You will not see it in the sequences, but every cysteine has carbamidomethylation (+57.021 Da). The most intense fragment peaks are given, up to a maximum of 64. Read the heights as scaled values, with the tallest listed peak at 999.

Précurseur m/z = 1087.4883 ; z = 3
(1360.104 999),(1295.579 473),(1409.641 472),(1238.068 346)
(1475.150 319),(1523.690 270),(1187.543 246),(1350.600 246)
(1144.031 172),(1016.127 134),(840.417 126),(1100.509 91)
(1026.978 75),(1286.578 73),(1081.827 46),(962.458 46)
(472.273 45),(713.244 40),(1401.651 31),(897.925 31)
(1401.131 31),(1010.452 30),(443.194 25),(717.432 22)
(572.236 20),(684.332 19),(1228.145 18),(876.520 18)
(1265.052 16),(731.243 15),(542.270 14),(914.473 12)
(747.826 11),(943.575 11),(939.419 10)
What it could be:
1) (+42.01)-ATPMVEDTSSFEEDQLASMSTEDITRATR (very strong)
Molecular formula: C133H214N36O55S2 | Mass error: -2.0 ppm | Share of listed intensity explained: 89% | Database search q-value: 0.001
Interpreted peaks:
443.194: b4
542.270: b5
572.236: internal PMVED
684.332: y12²⁺
717.432: y6
840.417: y15²⁺
897.925: y16²⁺
962.458: y17²⁺
1016.127: y27³⁺
1026.978: y18²⁺
1081.827: p-NH3³⁺
1100.509: y19²⁺
1144.031: y20²⁺
1187.543: y21²⁺
1238.068: y22²⁺
1286.578: y23-H2O²⁺
1295.579: y23²⁺
1360.104: y24²⁺
1401.131: y25-NH3²⁺
1409.641: y25²⁺
1475.150: y26²⁺
1523.690: y27²⁺

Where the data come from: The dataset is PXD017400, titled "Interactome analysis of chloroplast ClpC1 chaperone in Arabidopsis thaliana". Species sampled: Arabidopsis thaliana. The proteins were cleaved with trypsin. The mass spectrometer was Q Exactive.